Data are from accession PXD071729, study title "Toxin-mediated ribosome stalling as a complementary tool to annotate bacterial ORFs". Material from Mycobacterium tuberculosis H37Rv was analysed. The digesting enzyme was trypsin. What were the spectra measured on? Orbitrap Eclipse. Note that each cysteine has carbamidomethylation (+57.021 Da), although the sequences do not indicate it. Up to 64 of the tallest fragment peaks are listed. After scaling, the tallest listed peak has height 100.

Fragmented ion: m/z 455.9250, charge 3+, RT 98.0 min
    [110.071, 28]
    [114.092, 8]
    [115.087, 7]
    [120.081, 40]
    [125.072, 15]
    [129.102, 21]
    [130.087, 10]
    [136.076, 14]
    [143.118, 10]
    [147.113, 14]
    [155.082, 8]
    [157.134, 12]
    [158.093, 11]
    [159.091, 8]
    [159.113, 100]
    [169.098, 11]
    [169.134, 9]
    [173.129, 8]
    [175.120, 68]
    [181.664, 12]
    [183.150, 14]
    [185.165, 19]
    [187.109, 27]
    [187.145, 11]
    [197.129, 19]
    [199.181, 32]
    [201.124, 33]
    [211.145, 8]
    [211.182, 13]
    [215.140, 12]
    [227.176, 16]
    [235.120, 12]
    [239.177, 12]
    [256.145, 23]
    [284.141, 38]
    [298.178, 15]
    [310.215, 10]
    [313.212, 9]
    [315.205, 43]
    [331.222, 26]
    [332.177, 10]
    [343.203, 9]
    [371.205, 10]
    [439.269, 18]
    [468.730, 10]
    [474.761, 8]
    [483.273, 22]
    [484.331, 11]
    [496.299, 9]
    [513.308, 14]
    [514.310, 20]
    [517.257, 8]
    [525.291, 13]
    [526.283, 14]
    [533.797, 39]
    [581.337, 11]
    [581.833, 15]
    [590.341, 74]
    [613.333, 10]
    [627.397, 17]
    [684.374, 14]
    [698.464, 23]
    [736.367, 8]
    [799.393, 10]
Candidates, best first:
1) SVLTTLAHPDRR: 90%
PTMs: none
Calculated monoisotopic mass: 1364.7524 Da
Precursor mass error: +0.5 ppm
Intensity explained: 40%
Bond coverage: 5 of 11
Protein match: UDP-N-acetylmuramoyl-L-alanyl-D-glutamate--2,6-diaminopimelate ligase (murE, P9WJL3)
Taxon: Mycobacterium tuberculosis
Neutral mass: 1364.753 Da
Order taken from the database: S1-V2, T5-D10
Peaks accounted for: {"110.071": "H immonium", "158.093": "y1-17", "159.113": "a2", "169.098": "b2-18", "175.120": "y1", "187.109": "b2", "313.212": "y2-18", "331.222": "y2", "332.177": "y5-17^2+", "474.761": "y8-17^2+", "483.273": "y8^2+", "525.291": "y4-18", "526.283": "y4-17", "533.797": "y9^2+", "581.337": "y10-18^2+", "581.833": "y10-17^2+", "590.341": "y10^2+"}